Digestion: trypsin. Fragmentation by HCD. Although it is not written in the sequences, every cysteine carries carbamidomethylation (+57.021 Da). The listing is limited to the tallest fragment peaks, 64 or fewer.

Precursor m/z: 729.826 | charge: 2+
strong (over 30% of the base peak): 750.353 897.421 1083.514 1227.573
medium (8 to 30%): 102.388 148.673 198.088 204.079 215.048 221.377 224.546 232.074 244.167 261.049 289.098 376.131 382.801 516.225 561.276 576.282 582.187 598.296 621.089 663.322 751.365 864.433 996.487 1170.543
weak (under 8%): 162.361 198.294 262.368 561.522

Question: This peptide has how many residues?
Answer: Length: 14 residues.

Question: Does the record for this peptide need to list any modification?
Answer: None.

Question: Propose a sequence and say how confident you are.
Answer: ACGSSVFSSGICAR
Confidence: secure, 99%
Other contenders: none in contention

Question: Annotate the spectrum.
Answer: 204.079 a2+, 232.074 b2+, 289.098 b3+, 376.131 b4+, 576.282 y5+, 663.322 y6+, 750.353 y7+, 897.421 y8+, 996.487 y9+, 1083.514 y10+, 1170.543 y11+, 1227.573 y12+

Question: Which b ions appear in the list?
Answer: b2, b3 and b4.

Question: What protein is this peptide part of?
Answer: Integrin alpha-10 (ITGA10, O75578), residues 131 to 144.

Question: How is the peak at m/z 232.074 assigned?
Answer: m/z: 232.074 | Ion: b2+ | Description: the first 2 residues (AC), charge 1+